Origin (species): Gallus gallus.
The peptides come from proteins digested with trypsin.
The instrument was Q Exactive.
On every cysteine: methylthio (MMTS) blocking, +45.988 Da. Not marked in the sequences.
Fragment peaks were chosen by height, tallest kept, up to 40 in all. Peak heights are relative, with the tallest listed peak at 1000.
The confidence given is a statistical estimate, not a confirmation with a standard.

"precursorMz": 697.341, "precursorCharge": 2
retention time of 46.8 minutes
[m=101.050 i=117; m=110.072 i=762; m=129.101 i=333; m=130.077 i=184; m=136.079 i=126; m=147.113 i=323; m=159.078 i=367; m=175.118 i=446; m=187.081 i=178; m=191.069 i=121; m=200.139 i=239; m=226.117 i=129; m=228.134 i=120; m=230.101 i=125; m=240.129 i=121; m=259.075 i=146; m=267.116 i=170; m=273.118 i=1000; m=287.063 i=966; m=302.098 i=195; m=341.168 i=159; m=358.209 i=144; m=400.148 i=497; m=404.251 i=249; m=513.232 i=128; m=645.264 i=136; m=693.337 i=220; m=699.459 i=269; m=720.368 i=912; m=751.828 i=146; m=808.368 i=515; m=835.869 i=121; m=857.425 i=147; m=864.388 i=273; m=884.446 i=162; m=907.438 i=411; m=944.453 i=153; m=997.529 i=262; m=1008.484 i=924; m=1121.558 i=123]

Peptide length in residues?
The peptide has 14 residues.

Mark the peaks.
147.113,y1 +K
404.251,y4 +GSL
693.337,y7 +SSD
808.368,y8 +D
907.438,y9 +V
1008.484,y10 +T
1121.558,y11 +I
159.078,b2 +TG
273.118,b3 +N
129.101,y1-H2O

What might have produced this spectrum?
TGNITVDSSDGSLK - firm, 99%
Probably mixed in: ADDFSHPAYVDR, charge 2, m/z 696.81; its peaks: y1 175.118, b3 302.098, y6 720.368, y7 857.425, y8 944.453